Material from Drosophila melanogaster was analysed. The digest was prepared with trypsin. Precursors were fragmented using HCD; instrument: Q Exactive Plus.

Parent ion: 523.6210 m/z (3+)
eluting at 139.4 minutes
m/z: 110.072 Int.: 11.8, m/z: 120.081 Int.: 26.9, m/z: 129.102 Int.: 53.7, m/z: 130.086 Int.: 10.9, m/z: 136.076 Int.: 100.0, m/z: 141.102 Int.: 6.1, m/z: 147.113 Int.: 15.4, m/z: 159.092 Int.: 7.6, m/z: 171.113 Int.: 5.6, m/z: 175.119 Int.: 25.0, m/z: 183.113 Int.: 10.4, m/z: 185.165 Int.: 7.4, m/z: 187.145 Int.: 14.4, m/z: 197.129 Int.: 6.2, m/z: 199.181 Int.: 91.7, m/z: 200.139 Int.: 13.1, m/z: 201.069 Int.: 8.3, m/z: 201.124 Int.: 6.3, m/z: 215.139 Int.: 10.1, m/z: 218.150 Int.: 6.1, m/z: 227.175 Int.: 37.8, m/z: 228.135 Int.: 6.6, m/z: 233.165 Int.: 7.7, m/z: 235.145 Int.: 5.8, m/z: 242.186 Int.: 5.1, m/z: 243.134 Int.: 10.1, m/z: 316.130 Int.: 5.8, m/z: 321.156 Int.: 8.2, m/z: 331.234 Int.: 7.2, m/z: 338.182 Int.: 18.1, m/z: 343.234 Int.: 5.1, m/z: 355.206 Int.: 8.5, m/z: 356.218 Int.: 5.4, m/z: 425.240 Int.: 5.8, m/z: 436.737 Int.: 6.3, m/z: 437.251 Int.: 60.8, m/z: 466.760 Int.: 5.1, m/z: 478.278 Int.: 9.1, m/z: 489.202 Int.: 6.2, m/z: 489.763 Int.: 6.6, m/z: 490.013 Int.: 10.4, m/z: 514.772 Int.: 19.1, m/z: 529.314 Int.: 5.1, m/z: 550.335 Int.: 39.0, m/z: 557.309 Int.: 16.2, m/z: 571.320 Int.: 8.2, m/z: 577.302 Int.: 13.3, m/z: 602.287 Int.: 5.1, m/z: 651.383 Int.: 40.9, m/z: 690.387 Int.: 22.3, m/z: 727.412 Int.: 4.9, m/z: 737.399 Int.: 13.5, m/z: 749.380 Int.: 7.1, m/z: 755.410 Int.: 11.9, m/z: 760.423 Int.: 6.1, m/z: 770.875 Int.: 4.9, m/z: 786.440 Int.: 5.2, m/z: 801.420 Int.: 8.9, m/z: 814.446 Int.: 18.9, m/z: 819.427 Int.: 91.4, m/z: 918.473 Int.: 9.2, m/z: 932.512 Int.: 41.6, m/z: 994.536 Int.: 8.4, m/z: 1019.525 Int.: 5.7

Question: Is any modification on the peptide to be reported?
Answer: No, nothing to report.

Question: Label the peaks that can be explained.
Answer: y1+ = 175.119; y2+ = 338.182; y3+ = 437.251; y4+ = 550.335; y5+ = 651.383; y6+ = 814.446; b2+ = 242.186; b4+ = 557.309; b6+ = 755.410; b7+ = 918.473; b8+ = 1019.525; y2-NH3+ = 321.156; y8-H2O+ = 994.536; b6-H2O+ = 737.399; a4+ = 529.314; a6+ = 727.412; imm. Y = 136.076; imm. W = 159.092

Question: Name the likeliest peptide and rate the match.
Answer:
- KIWEPTYTIVYR 99%